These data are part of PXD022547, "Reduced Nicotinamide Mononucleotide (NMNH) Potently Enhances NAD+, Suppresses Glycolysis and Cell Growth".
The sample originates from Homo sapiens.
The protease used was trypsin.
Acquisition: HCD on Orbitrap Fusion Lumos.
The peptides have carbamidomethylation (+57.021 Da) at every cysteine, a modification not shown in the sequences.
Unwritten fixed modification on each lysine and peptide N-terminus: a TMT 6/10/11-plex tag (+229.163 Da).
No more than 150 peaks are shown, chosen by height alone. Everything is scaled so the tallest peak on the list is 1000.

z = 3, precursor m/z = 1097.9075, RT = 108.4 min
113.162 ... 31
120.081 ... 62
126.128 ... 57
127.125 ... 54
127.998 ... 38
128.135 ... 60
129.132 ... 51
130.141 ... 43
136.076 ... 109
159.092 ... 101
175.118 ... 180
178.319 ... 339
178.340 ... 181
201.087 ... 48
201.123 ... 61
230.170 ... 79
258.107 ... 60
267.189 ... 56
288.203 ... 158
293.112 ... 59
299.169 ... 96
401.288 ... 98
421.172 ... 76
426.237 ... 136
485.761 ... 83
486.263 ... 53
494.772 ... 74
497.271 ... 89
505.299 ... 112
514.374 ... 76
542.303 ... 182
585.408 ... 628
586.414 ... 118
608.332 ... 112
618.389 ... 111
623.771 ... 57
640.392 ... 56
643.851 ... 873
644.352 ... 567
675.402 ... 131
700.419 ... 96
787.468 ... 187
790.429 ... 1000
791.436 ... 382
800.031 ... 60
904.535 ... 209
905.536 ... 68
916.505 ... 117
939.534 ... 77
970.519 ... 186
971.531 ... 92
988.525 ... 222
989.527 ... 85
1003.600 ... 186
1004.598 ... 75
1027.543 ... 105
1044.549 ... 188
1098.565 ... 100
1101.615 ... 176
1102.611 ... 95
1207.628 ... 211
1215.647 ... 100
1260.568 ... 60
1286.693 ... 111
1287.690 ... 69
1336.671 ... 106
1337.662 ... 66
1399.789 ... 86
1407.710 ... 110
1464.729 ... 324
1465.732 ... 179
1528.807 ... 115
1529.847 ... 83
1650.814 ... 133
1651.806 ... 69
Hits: {"FQLGDPTLNALEIWGAEYQESN(deam)ALLLR": "99%"}
Mods: deamidation on N22
Elemental formula: C147[13C]4H232N35[15N]O46
Theoretical neutral mass: 3290.7026 Da
Mass error: -0.6 ppm
Share of listed intensity explained: 63%
Backbone bonds with an ion: 22 of 26
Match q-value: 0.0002
Taxon: Homo sapiens
Order not fixed by the main ion series: F1-Q2, P6-T7, Y18-Q19, S21-N22
Identified fragments: 120.081 is Imm-F; 126.128 is tag reporter; 127.125 is tag reporter; 128.135 is tag reporter; 129.132 is tag reporter; 130.141 is tag reporter; 136.076 is Imm-Y; 159.092 is Imm-W; 175.118 is y1+; 201.087 is internal-AE; 230.170 is tag ion; 258.107 is internal-QE; 288.203 is y2+; 293.112 is internal-EY; 299.169 is internal-QLG; 401.288 is y3+; 421.172 is internal-EYQ; 426.237 is internal-PTLN; 497.271 is internal-PTLNA; 505.299 is b2+; 514.374 is y4+; 585.408 is y5+; 586.414 is y5+ M+1; 618.389 is b3+; 675.402 is b4+; 787.468 is y7+; 790.429 is b5+; 791.436 is b5+ M+1; 916.505 is y8+; 970.519 is b7-H2O+; 988.525 is b7+; 989.527 is b7+ M+1; 1027.543 is y9-NH3+; 1101.615 is b8+; 1102.611 is b8+ M+1; 1207.628 is y10+; 1215.647 is b9+; 1286.693 is b10+; 1287.690 is b10+ M+1; 1336.671 is y11+; 1399.789 is b11+; 1407.710 is y12+; 1464.729 is y13+; 1465.732 is y13+ M+1; 1528.807 is b12+; 1650.814 is y14+; 1651.806 is y14+ M+1